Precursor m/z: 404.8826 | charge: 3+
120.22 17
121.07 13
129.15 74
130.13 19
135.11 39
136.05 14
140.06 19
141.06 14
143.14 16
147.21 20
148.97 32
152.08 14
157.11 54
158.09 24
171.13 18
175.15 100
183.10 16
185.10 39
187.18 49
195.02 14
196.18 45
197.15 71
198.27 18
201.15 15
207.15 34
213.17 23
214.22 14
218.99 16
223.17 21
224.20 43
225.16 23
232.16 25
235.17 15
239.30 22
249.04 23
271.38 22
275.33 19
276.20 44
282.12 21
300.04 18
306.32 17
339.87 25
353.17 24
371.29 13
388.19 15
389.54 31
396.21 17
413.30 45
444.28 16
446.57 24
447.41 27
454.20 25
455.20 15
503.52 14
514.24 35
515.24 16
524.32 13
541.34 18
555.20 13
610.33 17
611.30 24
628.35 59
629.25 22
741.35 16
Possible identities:
* QLETLNTHTR: 0.99
Chemical formula: C50H85N17O18
Calculated mass: 1211.6258 Da
Error: +0.1 ppm
Explained intensity: 32%
Bonds covered: 6 of 9
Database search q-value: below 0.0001
From protein: Aminotransferase class III (MSMEI_0766, I7G2D5)
Position in protein: 87-96
Taxon: Mycolicibacterium smegmatis
Peaks accounted for:
175.15: y1
276.20: y2
413.30: y3
207.15: y3++
514.24: y4
628.35: y5
741.35: y6
157.11: y1-H2O
396.21: y3-NH3
224.20: b2-H2O
353.17: b3-H2O
444.28: a4
371.29: b3 or y6++
515.24: y4 M+1
629.25: y5 M+1

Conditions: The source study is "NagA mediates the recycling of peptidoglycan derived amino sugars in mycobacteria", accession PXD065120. Organism: Mycolicibacterium smegmatis. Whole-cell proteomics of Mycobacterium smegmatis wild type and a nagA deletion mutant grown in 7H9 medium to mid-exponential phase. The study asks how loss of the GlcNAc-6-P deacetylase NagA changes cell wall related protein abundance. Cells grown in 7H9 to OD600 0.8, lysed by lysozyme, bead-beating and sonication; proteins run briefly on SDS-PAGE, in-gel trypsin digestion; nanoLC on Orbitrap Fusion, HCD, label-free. Conditions of this sample: material: whole cells; medium: Middlebrook 7H9; time: mid-exponential phase (OD600 0.8); genotype: wild type. Digestion: trypsin. Mass spectrometer: Orbitrap Fusion. The fragment scans are low resolution (about ±0.5 m/z).